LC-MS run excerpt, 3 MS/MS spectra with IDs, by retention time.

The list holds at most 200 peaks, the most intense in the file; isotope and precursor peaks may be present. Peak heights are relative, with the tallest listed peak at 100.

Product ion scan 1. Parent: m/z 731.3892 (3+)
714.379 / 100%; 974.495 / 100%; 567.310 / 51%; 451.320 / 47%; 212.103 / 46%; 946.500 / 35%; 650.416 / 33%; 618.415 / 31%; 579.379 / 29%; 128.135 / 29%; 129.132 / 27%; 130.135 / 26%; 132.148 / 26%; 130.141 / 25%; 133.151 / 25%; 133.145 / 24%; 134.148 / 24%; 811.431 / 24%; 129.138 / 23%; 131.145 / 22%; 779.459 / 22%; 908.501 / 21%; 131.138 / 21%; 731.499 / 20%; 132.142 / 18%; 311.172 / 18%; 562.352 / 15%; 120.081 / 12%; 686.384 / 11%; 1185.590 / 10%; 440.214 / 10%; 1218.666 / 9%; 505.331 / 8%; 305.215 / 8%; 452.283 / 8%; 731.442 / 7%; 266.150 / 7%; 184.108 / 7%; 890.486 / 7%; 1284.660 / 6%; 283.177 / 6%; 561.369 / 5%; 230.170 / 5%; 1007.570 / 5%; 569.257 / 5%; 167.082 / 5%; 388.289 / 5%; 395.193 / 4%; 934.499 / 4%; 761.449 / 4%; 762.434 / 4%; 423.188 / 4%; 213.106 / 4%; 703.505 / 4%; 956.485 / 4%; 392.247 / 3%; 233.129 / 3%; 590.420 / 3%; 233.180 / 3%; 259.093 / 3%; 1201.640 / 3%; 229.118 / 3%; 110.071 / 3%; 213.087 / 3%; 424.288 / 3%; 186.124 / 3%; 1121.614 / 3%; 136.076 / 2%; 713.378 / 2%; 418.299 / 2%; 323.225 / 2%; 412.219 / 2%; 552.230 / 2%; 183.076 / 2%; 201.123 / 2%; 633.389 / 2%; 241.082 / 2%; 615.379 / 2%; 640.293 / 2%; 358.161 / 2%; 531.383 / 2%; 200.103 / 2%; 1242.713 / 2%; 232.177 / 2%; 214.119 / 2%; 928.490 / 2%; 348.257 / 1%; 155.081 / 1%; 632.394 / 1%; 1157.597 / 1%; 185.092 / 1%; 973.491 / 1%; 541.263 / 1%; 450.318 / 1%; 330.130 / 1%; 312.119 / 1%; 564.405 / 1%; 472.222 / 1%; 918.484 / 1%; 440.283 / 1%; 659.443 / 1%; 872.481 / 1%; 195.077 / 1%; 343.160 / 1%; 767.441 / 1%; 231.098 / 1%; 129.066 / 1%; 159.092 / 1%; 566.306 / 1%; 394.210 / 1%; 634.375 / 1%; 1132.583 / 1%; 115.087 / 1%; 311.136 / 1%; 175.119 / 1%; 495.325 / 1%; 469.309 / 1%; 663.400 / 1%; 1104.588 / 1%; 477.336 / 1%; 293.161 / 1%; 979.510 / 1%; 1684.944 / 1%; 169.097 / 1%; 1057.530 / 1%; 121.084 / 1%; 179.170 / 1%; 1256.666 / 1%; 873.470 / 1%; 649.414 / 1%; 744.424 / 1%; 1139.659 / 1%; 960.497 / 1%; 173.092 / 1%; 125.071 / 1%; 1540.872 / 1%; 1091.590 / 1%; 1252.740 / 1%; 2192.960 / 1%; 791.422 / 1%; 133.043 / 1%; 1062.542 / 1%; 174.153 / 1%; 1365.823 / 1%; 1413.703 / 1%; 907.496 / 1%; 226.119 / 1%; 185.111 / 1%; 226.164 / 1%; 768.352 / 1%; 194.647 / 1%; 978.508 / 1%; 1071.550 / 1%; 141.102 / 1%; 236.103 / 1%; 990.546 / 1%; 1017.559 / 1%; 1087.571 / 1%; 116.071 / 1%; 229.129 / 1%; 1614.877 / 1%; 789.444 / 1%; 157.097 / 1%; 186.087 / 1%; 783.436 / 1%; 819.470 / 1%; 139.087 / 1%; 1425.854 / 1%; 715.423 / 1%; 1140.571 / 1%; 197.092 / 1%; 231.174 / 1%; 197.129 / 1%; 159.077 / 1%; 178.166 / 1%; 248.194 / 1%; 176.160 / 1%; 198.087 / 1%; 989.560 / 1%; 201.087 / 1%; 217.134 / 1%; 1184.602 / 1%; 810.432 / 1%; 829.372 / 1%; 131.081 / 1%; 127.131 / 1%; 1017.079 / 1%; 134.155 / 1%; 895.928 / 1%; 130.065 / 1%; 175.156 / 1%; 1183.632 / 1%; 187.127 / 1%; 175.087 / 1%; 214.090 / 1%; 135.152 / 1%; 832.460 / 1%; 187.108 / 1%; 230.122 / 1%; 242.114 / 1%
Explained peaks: 451.320 -> y1 +K[TMTpro]; 226.164 -> y1^2; 579.379 -> y2 +Q; 650.416 -> y3 +A; 779.459 -> y4 +E; 908.501 -> y5 +E; 1007.570 -> y6 +V; 1121.614 -> y7 +N; 1218.666 -> y8 +P; 452.283 -> b1 +[TMTpro]-F; 567.310 -> b2 +D; 714.379 -> b3 +F; 811.431 -> b4 +P; 974.495 -> b5 +Y; 1071.550 -> b6 +P; 1185.590 -> b7 +N; 1284.660 -> b8 +V; 1413.703 -> b9 +E; 561.369 -> y2-18; 562.352 -> y2-17; 633.389 -> y3-17; 761.449 -> y4-18; 762.434 -> y4-17; 890.486 -> y5-18; 989.560 -> y6-18; 990.546 -> y6-17; 1104.588 -> y7-17; 1201.640 -> y8-17; 956.485 -> b5-18; 424.288 -> a1; 686.384 -> a3; 783.436 -> a4; 946.500 -> a5; 1157.597 -> a7; 1256.666 -> a8; 173.092 -> internal EA-28; 183.076 -> internal EA-18; 184.108 -> internal PN-28; 186.124 -> internal NV-28; 200.103 -> internal AQ; 201.087 -> internal EA; 201.123 -> internal VE-28; 212.103 -> internal PN; 214.119 -> internal NV; 229.118 -> internal VE; 231.098 -> internal EE-28; 241.082 -> internal EE-18; 259.093 -> internal EE; 311.172 -> internal PNV; 312.119 -> internal EEA-18; 330.130 -> internal EEA; 343.160 -> internal NVE; 358.161 -> internal VEE; 440.214 -> internal PNVE; 472.222 -> internal PYPN; 569.257 -> internal PNVEE; 640.293 -> internal PNVEEA; 120.081 -> imm. F; 136.076 -> imm. Y; 305.215 -> cleaved tag; 127.131 -> reporter ion; 128.135 -> reporter ion; 129.132 -> reporter ion; 129.138 -> reporter ion; 130.135 -> reporter ion; 130.141 -> reporter ion; 131.138 -> reporter ion; 131.145 -> reporter ion; 132.142 -> reporter ion; 132.148 -> reporter ion; 133.145 -> reporter ion; 133.151 -> reporter ion; 134.148 -> reporter ion; 134.155 -> reporter ion; 135.152 -> reporter ion; 121.084 -> imm. F+i; 185.111 -> internal PN-28+i; 187.127 -> internal NV-28+i; 213.106 -> internal PN+i; 230.122 -> internal VE+i
Candidates, best first:
* [TMTpro]-FDFPYPNVEEAQK[TMTpro], 99%

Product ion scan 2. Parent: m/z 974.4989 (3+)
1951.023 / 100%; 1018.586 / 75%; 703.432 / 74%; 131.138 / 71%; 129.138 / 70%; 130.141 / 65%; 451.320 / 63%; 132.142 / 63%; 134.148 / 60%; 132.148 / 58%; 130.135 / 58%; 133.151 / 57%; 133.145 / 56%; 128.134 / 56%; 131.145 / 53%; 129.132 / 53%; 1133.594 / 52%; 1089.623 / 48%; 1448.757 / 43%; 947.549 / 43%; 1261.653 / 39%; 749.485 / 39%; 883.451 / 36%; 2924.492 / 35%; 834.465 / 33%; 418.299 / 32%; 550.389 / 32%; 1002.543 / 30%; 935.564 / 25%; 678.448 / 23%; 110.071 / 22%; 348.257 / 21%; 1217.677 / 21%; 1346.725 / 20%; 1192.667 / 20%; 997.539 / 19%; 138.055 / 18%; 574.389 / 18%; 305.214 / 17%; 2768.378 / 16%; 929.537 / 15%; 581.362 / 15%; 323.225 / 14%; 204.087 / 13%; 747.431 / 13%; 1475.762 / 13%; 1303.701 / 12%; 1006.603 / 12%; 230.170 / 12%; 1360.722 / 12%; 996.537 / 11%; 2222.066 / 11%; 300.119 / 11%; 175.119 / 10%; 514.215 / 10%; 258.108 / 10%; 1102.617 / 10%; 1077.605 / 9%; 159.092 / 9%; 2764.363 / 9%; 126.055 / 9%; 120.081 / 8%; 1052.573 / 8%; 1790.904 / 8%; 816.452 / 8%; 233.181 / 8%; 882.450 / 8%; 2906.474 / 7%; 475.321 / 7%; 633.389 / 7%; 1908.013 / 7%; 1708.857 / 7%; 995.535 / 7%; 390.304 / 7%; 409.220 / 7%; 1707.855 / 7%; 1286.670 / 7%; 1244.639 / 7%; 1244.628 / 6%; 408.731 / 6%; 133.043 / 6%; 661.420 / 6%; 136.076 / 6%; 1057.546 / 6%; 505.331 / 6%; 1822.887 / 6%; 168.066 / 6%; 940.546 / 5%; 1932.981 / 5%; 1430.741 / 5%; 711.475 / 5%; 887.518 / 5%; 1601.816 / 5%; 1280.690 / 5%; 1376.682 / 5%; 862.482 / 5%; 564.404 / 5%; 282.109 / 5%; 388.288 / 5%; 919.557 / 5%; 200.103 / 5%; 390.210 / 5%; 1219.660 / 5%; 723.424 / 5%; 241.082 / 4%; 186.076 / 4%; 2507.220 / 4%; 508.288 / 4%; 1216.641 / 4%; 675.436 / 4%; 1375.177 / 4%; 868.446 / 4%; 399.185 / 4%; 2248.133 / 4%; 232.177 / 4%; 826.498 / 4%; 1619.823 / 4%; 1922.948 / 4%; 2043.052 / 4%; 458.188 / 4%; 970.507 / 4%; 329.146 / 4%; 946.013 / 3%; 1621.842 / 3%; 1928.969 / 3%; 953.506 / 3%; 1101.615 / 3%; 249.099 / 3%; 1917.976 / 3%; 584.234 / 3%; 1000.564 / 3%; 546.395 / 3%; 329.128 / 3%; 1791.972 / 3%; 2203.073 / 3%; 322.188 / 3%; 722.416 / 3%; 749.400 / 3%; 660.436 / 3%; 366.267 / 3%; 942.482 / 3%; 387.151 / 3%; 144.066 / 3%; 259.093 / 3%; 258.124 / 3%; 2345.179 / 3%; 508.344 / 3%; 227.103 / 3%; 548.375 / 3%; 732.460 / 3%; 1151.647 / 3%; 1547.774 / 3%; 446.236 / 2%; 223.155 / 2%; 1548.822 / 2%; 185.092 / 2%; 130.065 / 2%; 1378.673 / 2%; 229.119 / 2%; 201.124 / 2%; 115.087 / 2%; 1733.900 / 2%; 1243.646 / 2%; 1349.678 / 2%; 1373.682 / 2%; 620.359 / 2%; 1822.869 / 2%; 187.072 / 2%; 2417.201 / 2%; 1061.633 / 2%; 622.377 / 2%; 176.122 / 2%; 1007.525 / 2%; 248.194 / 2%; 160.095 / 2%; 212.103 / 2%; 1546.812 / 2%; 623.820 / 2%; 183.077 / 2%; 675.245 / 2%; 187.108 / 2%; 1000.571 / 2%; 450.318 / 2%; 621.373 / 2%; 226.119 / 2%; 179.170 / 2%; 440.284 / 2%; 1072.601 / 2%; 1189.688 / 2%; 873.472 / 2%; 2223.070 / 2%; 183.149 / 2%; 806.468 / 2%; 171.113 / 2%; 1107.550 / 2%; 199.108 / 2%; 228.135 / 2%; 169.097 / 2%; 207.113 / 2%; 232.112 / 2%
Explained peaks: 175.119 -> y1 +R; 322.188 -> y2 +F; 409.220 -> y3 +S; 508.288 -> y4 +V; 621.373 -> y5 +I; 722.416 -> y6 +T; 882.450 -> y7 +C[Carbamidomethyl]; 995.535 -> y8 +I; 418.299 -> b1 +[TMTpro]-L; 475.321 -> b2 +G; 574.389 -> b3 +V; 703.432 -> b4 +E; 887.518 -> b6 +PS; 1002.543 -> b7 +D; 1101.615 -> b8 +V; 1216.641 -> b9 +D; 1376.682 -> b10 +C[Carbamidomethyl]; 390.304 -> a1; 546.395 -> a3; 675.436 -> a4; 110.071 -> imm. H; 120.081 -> imm. F; 133.043 -> imm. C(cam); 305.214 -> cleaved tag; 128.134 -> reporter ion; 129.132 -> reporter ion; 129.138 -> reporter ion; 130.135 -> reporter ion; 130.141 -> reporter ion; 131.138 -> reporter ion; 131.145 -> reporter ion; 132.142 -> reporter ion; 132.148 -> reporter ion; 133.145 -> reporter ion; 133.151 -> reporter ion; 134.148 -> reporter ion; 176.122 -> y1+i
Candidates, best first:
* [TMTpro]-LGVEPSDVDC[Carbamidomethyl]VSVQHIC[Carbamidomethyl]TIVSFR, 99%

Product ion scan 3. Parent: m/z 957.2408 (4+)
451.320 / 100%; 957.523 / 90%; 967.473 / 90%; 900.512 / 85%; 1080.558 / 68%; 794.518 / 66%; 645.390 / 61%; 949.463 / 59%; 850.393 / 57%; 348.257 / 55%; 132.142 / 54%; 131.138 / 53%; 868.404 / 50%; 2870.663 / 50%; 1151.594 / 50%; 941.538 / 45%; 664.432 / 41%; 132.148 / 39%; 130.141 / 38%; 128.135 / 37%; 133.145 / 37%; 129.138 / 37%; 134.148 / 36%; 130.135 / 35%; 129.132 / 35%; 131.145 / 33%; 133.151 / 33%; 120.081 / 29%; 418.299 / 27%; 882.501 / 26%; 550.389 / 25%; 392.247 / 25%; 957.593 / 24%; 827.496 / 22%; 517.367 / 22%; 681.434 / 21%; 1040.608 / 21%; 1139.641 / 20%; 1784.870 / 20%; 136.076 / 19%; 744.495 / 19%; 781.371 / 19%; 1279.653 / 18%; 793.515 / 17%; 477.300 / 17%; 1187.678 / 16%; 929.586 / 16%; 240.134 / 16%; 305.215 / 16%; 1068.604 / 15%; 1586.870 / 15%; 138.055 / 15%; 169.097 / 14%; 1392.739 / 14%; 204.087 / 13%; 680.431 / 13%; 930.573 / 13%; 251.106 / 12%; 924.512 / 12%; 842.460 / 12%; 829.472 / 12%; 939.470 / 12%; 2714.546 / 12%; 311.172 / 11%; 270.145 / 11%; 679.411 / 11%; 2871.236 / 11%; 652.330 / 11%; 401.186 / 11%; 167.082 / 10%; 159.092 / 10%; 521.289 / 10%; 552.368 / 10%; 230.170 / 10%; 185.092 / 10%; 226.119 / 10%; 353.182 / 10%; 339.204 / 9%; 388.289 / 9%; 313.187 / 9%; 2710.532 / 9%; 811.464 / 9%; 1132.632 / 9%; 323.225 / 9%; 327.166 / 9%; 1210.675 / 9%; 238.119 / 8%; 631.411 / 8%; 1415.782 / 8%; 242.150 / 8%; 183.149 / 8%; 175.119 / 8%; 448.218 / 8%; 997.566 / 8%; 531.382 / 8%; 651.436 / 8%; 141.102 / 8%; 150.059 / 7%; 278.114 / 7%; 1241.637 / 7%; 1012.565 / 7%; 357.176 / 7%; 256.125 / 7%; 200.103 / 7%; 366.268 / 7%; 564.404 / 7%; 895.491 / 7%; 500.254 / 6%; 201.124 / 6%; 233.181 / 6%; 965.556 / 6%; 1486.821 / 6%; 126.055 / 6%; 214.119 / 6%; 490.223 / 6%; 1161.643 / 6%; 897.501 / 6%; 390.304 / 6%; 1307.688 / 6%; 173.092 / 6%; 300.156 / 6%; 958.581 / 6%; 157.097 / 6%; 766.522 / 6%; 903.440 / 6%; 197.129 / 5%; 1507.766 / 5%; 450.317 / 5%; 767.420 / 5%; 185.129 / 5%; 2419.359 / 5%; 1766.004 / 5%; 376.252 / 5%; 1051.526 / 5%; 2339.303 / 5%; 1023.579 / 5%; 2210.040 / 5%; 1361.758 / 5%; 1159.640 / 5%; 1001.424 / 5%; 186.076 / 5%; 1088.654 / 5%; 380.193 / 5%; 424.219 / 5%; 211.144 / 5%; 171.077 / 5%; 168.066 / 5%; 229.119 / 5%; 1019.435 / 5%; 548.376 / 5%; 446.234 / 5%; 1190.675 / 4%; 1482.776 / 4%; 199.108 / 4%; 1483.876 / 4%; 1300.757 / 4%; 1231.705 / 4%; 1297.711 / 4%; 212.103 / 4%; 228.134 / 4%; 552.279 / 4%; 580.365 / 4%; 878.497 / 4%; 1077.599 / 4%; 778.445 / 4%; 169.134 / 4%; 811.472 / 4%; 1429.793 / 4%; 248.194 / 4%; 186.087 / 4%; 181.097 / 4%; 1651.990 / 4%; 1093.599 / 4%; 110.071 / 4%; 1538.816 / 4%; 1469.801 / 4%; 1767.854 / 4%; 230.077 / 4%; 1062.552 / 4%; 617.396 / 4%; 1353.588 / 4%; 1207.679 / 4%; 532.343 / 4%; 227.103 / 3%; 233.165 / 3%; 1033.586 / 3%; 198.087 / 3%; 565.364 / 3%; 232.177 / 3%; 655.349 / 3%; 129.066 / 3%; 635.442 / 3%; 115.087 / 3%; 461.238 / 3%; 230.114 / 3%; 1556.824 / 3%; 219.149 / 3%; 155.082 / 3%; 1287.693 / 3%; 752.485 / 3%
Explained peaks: 451.320 -> y1 +K[TMTpro]; 550.389 -> y2 +V; 664.432 -> y3 +N; 827.496 -> y4 +Y; 941.538 -> y5 +N; 1040.608 -> y6 +V; 1187.678 -> y7 +F; 1300.757 -> y8 +L; 1415.782 -> y9 +D; 1486.821 -> y10 +A; 392.247 -> b1 +[TMTpro]-S; 521.289 -> b2 +E; 652.330 -> b3 +M; 781.371 -> b4 +E; 868.404 -> b5 +S; 967.473 -> b6 +V; 1080.558 -> b7 +L; 1151.594 -> b8 +A; 1279.653 -> b9 +Q; 1392.739 -> b10 +L; 1507.766 -> b11 +D; 1784.870 -> b13 +NY; 924.512 -> y5-17; 1023.579 -> y6-17; 1469.801 -> y10-17; 850.393 -> b5-18; 949.463 -> b6-18; 1062.552 -> b7-18; 1767.854 -> b13-17; 2210.040 -> b17-17; 185.129 -> internal LA; 186.087 -> internal GQ; 200.103 -> internal AQ; 201.124 -> internal LD-28; 214.119 -> internal VN; 229.119 -> internal LD; 230.077 -> internal DN; 242.150 -> internal QL; 278.114 -> internal NY; 300.156 -> internal LAD; 313.187 -> internal LAQ; 357.176 -> internal QLD; 120.081 -> imm. F; 136.076 -> imm. Y; 305.215 -> cleaved tag; 128.135 -> reporter ion; 129.132 -> reporter ion; 129.138 -> reporter ion; 130.135 -> reporter ion; 130.141 -> reporter ion; 131.138 -> reporter ion; 131.145 -> reporter ion; 132.142 -> reporter ion; 132.148 -> reporter ion; 133.145 -> reporter ion; 133.151 -> reporter ion; 134.148 -> reporter ion
Candidates, best first:
* [TMTpro]-SEMESVLAQLDNYGQQELADLFVNYNVK[TMTpro], 99%

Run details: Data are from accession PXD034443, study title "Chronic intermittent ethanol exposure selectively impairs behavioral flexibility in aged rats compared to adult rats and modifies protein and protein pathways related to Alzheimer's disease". The sample originates from Rattus norvegicus. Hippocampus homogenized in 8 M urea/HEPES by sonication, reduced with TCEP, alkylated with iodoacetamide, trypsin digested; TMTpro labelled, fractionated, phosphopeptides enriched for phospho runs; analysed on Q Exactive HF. Sample details: material: hippocampus; time: aged (70 weeks old at start); tmt mix: ethanol gavage and water gavage rats; fraction: 3. Proteins were digested with trypsin. Note that the instrument was Q Exactive HF.